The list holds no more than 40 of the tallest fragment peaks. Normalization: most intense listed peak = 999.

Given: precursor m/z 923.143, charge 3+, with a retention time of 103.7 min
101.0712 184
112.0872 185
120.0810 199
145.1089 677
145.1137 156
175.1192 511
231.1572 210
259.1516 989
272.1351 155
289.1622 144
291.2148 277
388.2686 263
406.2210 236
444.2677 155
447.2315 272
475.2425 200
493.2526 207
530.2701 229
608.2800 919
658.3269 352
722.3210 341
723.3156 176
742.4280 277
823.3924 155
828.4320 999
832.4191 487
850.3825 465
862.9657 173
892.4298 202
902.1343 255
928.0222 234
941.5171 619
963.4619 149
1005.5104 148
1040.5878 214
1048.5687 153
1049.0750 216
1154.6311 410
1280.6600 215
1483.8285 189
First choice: [iTRAQ4plex]-NFSDNQLQEGK[iTRAQ4plex]NVIGLQM[Oxidation]GTNR (99%)
PTMs: an iTRAQ 4-plex tag on the N-terminus, an iTRAQ 4-plex tag on K11 and oxidation on M18; Theoretical neutral mass: 2766.3963 Da; Intensity explained: 78%; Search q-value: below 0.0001; Protein match: Transgelin-2 (Tagln2, Q9WVA4); Position in protein: 161-182
Peak identities: imm Q = 101.0712, imm R-NH3 = 112.0872, imm F = 120.0810, cleaved tag = 145.1089, y1 = 175.1192, a1 = 231.1572, b1 = 259.1516, y2-NH3 = 272.1351, y2 = 289.1622, b2 = 406.2210, GK[iTRAQ4plex]N internal = 444.2677, y4 = 447.2315, b3-H2O = 475.2425, b3 = 493.2526, y5-CH4SO = 530.2701, b4 = 608.2800, y6-CH4SO = 658.3269, b5 = 722.3210, y8-CH4SO = 828.4320, b12²⁺ = 832.4191, b6 = 850.3825, y8 = 892.4298, y9-CH4SO = 941.5171, b7 = 963.4619, y9 = 1005.5104, y10-CH4SO = 1040.5878, y11-CH4SO = 1154.6311

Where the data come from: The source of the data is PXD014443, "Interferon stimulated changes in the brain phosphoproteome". Species: Mus musculus. Conditions of this sample: material: primary astrocytes; extract: singly phosphorylated peptides; fraction: 2. For digestion, trypsin was used. The measurements were made on Q Exactive.